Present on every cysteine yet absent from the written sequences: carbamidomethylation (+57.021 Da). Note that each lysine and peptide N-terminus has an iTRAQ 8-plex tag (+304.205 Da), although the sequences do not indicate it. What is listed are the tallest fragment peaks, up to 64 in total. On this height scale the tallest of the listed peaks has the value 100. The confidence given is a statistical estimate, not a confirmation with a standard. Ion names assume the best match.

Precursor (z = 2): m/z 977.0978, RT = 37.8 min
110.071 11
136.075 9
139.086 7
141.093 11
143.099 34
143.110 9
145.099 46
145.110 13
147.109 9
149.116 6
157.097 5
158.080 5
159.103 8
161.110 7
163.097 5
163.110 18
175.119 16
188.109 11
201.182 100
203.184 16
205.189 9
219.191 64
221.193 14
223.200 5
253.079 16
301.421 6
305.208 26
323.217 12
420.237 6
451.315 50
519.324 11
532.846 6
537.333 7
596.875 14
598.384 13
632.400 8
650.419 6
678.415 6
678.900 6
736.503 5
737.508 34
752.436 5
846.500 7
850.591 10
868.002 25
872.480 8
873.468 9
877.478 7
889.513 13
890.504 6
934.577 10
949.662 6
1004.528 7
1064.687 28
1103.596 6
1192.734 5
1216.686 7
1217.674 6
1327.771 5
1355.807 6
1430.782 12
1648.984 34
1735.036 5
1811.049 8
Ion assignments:
451.32  y1
598.38  y2
1004.53  y5
1103.60  y6
1216.69  y7
737.51  b1
850.59  b2
949.66  b3
1064.69  b4
532.85  b4(2+)
1192.73  b5
596.88  b5(2+)
1355.81  b6
872.48  y4-NH3
136.08  immonium Y
305.21  cleaved tag
Putative peptide: KLVDQYFK, 99%
Monoisotopic mass: 1952.1863 Da
Precursor error: -2.7 ppm
Intensity explained: 26%
Bond coverage: 7 of 7
Organism: Penaeus vannamei
Precursor neutral mass: 1952.181 Da

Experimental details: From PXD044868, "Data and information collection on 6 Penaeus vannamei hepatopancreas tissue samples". Material from Penaeus vannamei was analysed. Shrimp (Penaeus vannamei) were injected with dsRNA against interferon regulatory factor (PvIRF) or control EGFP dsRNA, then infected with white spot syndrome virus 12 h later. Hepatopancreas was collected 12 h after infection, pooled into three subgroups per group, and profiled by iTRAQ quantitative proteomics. Sample conditions: material: hepatopancreas; treatment: white spot syndrome virus infection; time: 12 h post infection. Protease for the digest: trypsin. Spectra were acquired on Q Exactive HF.